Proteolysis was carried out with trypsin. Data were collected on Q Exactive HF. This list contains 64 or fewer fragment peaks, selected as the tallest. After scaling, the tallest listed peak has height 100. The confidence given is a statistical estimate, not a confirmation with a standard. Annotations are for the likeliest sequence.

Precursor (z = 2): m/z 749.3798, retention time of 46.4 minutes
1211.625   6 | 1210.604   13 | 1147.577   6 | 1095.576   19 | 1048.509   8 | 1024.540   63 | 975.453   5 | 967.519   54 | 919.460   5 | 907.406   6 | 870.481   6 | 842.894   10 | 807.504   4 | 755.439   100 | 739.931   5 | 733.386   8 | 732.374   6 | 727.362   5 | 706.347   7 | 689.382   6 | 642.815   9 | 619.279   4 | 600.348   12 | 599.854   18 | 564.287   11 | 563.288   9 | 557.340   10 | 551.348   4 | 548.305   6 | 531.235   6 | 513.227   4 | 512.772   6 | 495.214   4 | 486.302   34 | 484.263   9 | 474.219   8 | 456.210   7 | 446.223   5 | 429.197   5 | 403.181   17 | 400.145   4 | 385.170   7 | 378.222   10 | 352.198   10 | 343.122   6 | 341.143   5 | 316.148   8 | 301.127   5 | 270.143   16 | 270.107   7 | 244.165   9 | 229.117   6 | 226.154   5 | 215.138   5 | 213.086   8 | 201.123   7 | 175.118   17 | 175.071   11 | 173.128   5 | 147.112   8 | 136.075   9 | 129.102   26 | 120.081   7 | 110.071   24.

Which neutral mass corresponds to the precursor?
Using (m/z − 1.00728) × 2, the mass is 1496.745 Da.

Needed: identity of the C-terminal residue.
Arginine (R)

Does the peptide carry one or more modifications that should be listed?
Negative.

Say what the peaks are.
  175.118 y1 +R
  486.302 y4 +PIT
  557.340 y5 +A
  755.439 y7 +PT
  378.222 y7^2+
  967.519 y9 +PD
  484.263 y9^2+
  1024.540 y10 +G
  512.772 y10^2+
  1095.576 y11 +A
  1210.604 y12 +D
  175.071 b2 +SS
  403.181 b4 +LD
  474.219 b5 +A
  531.235 b6 +G
  270.143 b3-H2O
  385.170 b4-H2O
  456.210 b5-H2O
  513.227 b6-H2O
  446.223 a5
  173.128 internal SL-CO
  201.123 internal SL
  213.086 internal PD
  229.117 internal LD
  270.107 internal GPD
  316.148 internal SLD
  341.143 internal DAGP

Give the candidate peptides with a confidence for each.
SSLDAGPDPTAPITR [firm, 99%]
Apparently also in the isolation window: TLHVEADGLPQYR, charge 2, m/z 749.88; its peaks: b2 215.138, b3 352.198, y4 563.288, y8 919.460, y9 1048.509, y10 1147.577